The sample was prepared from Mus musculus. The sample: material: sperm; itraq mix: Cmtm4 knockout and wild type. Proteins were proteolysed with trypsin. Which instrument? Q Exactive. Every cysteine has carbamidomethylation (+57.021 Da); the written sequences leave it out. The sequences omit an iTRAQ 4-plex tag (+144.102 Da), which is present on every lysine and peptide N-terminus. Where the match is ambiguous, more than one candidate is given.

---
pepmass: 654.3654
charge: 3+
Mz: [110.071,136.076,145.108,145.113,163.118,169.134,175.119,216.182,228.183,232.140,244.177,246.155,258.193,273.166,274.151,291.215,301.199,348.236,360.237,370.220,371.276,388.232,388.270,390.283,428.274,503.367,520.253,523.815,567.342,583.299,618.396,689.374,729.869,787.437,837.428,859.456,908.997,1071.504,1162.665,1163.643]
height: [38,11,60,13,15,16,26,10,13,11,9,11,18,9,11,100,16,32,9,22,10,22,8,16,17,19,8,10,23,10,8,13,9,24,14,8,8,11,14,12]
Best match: VGSPVEDNEKDLVK, probability 99%
Molecular formula: C77[13C]9H145N20[15N]3O28
Monoisotopic mass: 1960.0842 Da
Mass error: -5.0 ppm
Matched intensity: 53%
Bonds covered: 10 of 13
Protein match: 26S proteasome non-ATPase regulatory subunit 4 (Psmd4, O35226)
Residues the ladder does not order: P4-V5, E6-D7, N8-E9
Peak assignments: 145.11 is tag ion, 216.18 is a1, 244.18 is b1, 291.22 is y1, 301.20 is b2, 360.24 is a3, 370.22 is b3-H2O, 388.23 is b3, 390.28 is y2, 503.37 is y3, 567.34 is y7(2+), 618.40 is y4, 689.37 is y9(2+), 729.87 is b11(2+), 787.44 is y11(2+), 859.46 is y13(2+), 1071.50 is b9